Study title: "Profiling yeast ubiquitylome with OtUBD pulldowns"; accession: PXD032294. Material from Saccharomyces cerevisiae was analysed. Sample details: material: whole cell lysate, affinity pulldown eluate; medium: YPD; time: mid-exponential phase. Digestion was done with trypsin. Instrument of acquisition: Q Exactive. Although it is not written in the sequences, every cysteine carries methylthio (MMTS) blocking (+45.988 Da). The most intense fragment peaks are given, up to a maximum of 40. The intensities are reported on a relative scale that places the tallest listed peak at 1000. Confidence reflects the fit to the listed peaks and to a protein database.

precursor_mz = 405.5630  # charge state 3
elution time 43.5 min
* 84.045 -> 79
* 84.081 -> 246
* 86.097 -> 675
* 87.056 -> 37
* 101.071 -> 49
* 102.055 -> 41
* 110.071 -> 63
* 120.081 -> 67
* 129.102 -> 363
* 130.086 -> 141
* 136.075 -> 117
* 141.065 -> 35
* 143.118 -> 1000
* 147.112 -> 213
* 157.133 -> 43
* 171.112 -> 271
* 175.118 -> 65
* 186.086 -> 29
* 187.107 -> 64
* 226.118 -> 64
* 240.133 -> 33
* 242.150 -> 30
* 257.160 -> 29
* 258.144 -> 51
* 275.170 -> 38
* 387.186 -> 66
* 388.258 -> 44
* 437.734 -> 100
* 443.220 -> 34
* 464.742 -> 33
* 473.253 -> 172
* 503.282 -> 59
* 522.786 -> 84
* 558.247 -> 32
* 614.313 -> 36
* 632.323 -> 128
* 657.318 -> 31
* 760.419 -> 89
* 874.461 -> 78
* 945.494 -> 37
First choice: GLVANKEDLQK
Confidence: 99%
Modified residues: none; Precursor mass error: +0.4 ppm; Explained intensity: 86%; Precursor neutral mass: 1213.667 Da
Annotated peaks: immonium E-H2O 84.045 | immonium K-NH3 84.081 | immonium L/I 86.097 | immonium N 87.056 | immonium Q 101.071 | immonium E 102.055 | y1-H2O 129.102 | y1-NH3 130.086 | a2 143.118 | y1 147.112 | b2 171.112 | AN internal 186.086 | LQ internal 242.150 | y2-H2O 257.160 | y2-NH3 258.144 | y2 275.170 | y3 388.258 | y7(2+) 437.734 | ANKE internal 443.220 | y8-NH3(2+) 464.742 | y8(2+) 473.253 | y4 503.282 | y9(2+) 522.786 | y5-H2O 614.313 | y5 632.323 | y6 760.419 | y7 874.461 | y8 945.494